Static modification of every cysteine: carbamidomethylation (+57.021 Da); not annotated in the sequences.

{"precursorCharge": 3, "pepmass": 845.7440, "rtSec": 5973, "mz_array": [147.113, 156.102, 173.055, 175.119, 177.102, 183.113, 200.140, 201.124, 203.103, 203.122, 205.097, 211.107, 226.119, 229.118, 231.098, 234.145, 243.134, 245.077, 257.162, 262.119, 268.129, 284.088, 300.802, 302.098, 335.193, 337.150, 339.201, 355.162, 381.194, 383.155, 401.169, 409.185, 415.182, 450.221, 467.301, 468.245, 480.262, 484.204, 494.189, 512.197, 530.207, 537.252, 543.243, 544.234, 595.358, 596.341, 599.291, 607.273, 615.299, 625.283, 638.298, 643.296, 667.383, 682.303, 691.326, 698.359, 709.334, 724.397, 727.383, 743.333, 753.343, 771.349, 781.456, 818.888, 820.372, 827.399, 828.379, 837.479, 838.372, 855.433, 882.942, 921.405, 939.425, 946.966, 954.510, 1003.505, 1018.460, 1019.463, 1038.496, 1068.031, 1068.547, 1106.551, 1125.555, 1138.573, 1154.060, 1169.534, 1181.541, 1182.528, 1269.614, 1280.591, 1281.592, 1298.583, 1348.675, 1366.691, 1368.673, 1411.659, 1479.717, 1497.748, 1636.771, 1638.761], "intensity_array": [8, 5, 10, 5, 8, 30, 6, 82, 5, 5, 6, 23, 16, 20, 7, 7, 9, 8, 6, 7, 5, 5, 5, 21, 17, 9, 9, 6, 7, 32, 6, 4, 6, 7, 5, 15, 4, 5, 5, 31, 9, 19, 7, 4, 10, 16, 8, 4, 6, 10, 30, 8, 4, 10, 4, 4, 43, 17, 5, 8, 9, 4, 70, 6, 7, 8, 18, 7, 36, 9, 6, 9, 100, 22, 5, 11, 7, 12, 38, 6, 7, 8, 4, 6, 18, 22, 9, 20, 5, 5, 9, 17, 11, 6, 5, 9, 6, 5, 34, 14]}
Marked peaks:
- y1+ +K, 147.113
- y2+ +S, 234.145
- y3+ +T, 335.193
- y4+ +D, 450.221
- y5+ +S, 537.252
- y6+ +T, 638.298
- y7+ +A, 709.334
- y8+ +E, 838.372
- y9+ +T, 939.425
- y10+ +V, 1038.496
- y11+ +M, 1169.534
- y12+ +E, 1298.583
- y13+ +L, 1411.659
- y15+ +PQ, 1636.771
- y15++, 818.888
- y16++ +K, 882.942
- y18++ +GA, 946.966
- y19++ +L, 1003.505
- y20++ +E, 1068.031
- y21++ +D, 1125.555
- y22++ +G, 1154.060
- b2+ +EV, 229.118
- b4+ +GD, 401.169
- b5+ +E, 530.207
- b6+ +L, 643.296
- b8+ +GA, 771.349
- b13+, 1366.691
- b14+ +M, 1497.748
- y7-H2O+, 691.326
- y8-H2O+, 820.372
- y9-H2O+, 921.405
- b2-H2O+, 211.107
- b3-H2O+, 268.129
- b4-H2O+, 383.155
- b5-H2O+, 512.197
- b6-H2O+, 625.283
- b7-H2O+, 682.303
- b8-H2O+, 753.343
- b11-H2O+, 1106.551
- b13-H2O+, 1348.675
- b14-H2O+, 1479.717
- a2+, 201.124
- a6+, 615.299
- int GD, 173.055
- int AK, 200.140
- int TE-CO, 203.103
- int PQ, 226.119
- int TE, 231.098
- int EL, 243.134
- int DE, 245.077
- int GAK, 257.162
- int GDE-H2O, 284.088
- int GDE, 302.098
- int PQL, 339.201
- int GDEL, 415.182
- int KPQL, 467.301
- int PQLE, 468.245
- int PQLEMV, 698.359
Possible peptides:
* EVGDELGAKPQLEMVTEATSDTSK - 0.99
Modifications: none
Elemental formula: C105H175N27O43S
Theoretical neutral mass: 2534.2058 Da
Precursor error: +1.7 ppm
Bond coverage: 20 of 23
Order not fixed by the main ion series: E1-V2, G7-A8, P10-Q11

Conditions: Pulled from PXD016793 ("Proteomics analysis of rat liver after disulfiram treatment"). Material from Rattus norvegicus was analysed. The study asks how long-term dietary disulfiram changes the liver proteome in relation to its anti-obesity effects. Male Sprague-Dawley rats were fed standard diet alone or supplemented with a low or high dose of disulfiram for 12 weeks (8 per group). Livers were analysed by label-free proteomics. Protease: trypsin. Spectra were recorded on Q Exactive using HCD fragmentation.